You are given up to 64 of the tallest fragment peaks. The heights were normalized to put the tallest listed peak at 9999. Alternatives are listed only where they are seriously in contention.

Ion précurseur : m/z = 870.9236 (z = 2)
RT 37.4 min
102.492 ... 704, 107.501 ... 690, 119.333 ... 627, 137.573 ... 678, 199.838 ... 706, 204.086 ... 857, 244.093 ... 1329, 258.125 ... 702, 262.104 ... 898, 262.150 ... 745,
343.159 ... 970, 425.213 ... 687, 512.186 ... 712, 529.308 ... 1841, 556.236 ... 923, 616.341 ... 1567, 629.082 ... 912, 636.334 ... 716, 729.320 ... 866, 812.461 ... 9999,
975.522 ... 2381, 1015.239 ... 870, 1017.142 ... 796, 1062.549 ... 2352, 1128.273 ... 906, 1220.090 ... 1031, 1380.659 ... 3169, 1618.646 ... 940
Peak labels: 262.150 -> y2 | 529.308 -> y5 | 616.341 -> y6 | 812.461 -> y8 | 975.522 -> y9 | 1062.549 -> y10 | 1380.659 -> y14 | 262.104 -> b3 | 244.093 -> b3-H2O | 343.159 -> b4-H2O
Peptide: SSSVGSSSSYPVSPAVSR
Estimated confidence: 90%
PTMs: none
Formula: C72H117N21O29
Monoisotopic mass: 1739.8326 Da
Mass error: +0.0 ppm
Explained intensity: 64%
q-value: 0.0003
Measured neutral mass: 1739.833 Da
Residues the ladder does not order: G5-S8, P11-V12, P14-V16, S17-R18

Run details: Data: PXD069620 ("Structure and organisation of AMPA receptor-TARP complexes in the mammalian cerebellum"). The biological material was derived from Sus scrofa domesticus. Experimental condition: material: cerebellar synaptosome AMPA receptor complexes; treatment: GluA4 nanobody (Nb74) pull-down. The peptides result from digestion with trypsin. Fragmentation: HCD; instrument: Q Exactive Plus.